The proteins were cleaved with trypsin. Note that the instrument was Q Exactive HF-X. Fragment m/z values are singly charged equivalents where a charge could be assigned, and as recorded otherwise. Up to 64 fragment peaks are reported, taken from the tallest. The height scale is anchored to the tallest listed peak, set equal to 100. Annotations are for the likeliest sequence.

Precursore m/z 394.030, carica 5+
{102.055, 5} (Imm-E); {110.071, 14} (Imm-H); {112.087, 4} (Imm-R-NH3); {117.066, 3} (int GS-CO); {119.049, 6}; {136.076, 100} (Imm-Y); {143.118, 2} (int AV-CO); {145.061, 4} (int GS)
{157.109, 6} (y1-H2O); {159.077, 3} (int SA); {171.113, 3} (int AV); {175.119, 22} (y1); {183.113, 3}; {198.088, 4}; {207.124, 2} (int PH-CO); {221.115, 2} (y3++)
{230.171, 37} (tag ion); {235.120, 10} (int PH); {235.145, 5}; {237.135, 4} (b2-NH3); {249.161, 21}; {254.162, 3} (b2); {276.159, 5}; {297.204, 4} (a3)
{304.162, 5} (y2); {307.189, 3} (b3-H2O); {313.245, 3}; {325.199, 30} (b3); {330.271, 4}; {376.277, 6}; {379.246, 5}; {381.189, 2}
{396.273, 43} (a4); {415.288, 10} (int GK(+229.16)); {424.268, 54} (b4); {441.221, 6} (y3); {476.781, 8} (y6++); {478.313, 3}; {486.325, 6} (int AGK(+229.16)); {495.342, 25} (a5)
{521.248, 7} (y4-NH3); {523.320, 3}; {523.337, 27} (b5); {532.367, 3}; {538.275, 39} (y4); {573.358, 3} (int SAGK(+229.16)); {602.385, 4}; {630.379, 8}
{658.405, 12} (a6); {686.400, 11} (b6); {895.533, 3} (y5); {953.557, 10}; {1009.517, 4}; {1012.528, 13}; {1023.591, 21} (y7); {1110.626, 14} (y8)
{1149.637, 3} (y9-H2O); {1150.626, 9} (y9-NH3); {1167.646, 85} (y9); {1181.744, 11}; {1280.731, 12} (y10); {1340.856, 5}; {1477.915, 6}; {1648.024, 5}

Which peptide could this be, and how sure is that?
RPAVVYIGSAGK(+229.16)PHER (0.99)

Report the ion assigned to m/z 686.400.
The ion at m/z 686.400 is b6, corresponding to the first 6 residues (RPAVVY), charge 1+.

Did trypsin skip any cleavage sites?
No missed sites.

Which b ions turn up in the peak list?
b2, b3, b4, b5 and b6.